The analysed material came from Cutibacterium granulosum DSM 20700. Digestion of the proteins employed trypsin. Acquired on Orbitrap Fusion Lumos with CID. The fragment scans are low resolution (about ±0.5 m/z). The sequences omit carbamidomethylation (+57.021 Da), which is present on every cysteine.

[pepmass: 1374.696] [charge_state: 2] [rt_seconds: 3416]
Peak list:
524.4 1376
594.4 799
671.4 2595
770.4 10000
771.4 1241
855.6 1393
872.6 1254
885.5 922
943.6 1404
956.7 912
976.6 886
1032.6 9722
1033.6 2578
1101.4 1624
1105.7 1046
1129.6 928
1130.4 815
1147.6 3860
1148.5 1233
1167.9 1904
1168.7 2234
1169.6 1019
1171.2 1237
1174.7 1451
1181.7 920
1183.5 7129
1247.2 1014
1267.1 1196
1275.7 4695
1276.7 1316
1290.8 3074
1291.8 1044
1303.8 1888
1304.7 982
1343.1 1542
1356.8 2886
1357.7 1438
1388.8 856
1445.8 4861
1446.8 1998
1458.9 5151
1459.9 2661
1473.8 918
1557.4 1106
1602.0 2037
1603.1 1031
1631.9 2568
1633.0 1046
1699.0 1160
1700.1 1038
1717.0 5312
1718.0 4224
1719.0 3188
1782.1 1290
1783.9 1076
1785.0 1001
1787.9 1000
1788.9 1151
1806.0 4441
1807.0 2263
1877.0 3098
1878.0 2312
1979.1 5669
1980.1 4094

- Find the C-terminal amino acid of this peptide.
  Arginine, written R.

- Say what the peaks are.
  524.4 [y4+], 671.4 [y5+], 770.4 [y6+], 885.5 [y7+], 1032.6 [y8+], 1147.6 [y9+], 1275.7 [y10+], 1388.8 [y11+], 1445.8 [y12+], 1631.9 [y14+], 1806.0 [y16+], 1877.0 [y17+], 1183.5 [y21++], 1247.2 [y22++], 594.4 [b6+], 872.6 [b8+], 943.6 [b9+], 1174.7 [b12+], 1303.8 [b13+], 1473.8 [b15+], 1602.0 [b16+], 1717.0 [b17+], 1979.1 [b19+], 1181.7 [b22++], 1129.6 [y9-H2O+], 1787.9 [y16-H2O+], 855.6 [b8-NH3+], 1699.0 [b17-H2O+], 771.4 [y6+ isotope], 1033.6 [y8+ isotope], 1130.4 [y9-H2O+ isotope], 1148.5 [y9+ isotope], 1276.7 [y10+ isotope], 1304.7 [b13+ isotope], 1446.8 [y12+ isotope], 1603.1 [b16+ isotope], 1633.0 [y14+ isotope], 1700.1 [b17-H2O+ isotope], 1718.0 [b17+ isotope], 1807.0 [y16+ isotope], 1878.0 [y17+ isotope], 1980.1 [b19+ isotope]

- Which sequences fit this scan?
  1) VVGKPIMFASSGEGLKDFDVFHPDR: almost certain, 99%